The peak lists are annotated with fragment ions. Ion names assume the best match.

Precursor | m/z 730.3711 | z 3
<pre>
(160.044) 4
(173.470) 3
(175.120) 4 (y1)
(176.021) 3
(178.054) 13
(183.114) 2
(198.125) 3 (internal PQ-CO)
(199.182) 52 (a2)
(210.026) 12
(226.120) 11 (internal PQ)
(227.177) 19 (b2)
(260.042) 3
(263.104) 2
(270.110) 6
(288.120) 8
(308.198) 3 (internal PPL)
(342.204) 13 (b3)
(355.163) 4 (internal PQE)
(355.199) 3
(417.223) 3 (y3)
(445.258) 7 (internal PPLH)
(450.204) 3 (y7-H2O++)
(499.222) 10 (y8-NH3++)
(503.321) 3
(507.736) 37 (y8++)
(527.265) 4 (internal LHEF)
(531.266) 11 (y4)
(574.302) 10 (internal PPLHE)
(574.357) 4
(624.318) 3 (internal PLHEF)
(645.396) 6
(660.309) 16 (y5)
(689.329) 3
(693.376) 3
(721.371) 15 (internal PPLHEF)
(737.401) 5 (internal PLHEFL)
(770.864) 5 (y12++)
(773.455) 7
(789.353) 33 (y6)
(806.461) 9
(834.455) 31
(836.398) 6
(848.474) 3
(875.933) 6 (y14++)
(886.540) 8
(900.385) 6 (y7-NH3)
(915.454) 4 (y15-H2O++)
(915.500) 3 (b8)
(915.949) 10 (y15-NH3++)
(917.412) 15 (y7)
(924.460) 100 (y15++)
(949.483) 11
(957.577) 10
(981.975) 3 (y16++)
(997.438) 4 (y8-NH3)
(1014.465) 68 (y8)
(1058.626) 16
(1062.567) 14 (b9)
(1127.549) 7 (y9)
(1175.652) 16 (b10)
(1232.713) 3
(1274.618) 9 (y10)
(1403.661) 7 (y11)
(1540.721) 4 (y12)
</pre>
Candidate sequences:
1. LLDPPLHEFLPQEENNQR - 99%
Modifications: none | Chemical formula: C97H149N27O31 | Error: +0.1 ppm | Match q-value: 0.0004 | Protein: Pyruvate, phosphate dikinase (ppsA, Q1Q177) | Measured neutral mass: 2188.091 Da
Probably mixed in: ESAITALQAAGLSVK [z=2] - 288.120 = b3 | 503.321 = y5 | 574.357 = y6 | 645.396 = y7 | 773.455 = y8 | 886.540 = y9 | 957.577 = y10 | 1058.626 = y11

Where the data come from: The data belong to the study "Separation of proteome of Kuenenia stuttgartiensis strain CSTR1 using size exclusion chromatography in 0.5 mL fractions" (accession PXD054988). Sample: Candidatus Kuenenia stuttgartensis. Conditions of this sample: run type: fraction series; strain: CSTR1; material: cell extract; extract: size exclusion fraction F4 (0.5 mL); fraction: F4. Digestion protease: trypsin. Instrument: Orbitrap Fusion (fragmentation by HCD).